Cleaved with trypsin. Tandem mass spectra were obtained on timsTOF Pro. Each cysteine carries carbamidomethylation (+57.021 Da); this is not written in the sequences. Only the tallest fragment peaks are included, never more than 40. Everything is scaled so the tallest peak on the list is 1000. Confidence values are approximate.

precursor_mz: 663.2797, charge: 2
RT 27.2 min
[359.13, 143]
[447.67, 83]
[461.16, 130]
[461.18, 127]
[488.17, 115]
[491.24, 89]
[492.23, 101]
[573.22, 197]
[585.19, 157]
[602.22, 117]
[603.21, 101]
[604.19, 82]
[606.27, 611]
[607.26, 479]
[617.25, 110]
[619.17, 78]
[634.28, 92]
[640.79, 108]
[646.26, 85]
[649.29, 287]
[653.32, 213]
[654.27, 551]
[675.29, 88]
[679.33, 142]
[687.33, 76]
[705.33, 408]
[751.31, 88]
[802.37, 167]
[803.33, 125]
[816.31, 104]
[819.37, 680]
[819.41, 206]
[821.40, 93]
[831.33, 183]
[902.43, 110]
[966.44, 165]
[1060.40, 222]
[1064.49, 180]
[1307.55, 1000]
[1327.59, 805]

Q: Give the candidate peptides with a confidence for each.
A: EDDFNVDENTK
Chance of being right: 0.99

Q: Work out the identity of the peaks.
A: 491.24 = y4, 603.21 = b5-H2O, 604.19 = b5-NH3, 606.27 = y5, 654.27 = precursor-H2O++, 687.33 = y6-H2O, 705.33 = y6, 819.37 = y7, 966.44 = y8

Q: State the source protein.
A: Thyroxine-binding globulin (A0A8D0AXM7, Sander lucioperca), residues 221 to 231; the same sequence is also encoded elsewhere (other genes: 3).

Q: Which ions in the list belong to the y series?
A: y4, y5, y6, y7 and y8.

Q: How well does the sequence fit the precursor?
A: Referenced to the computed m/z of 663.2782, the error is +2.2 ppm.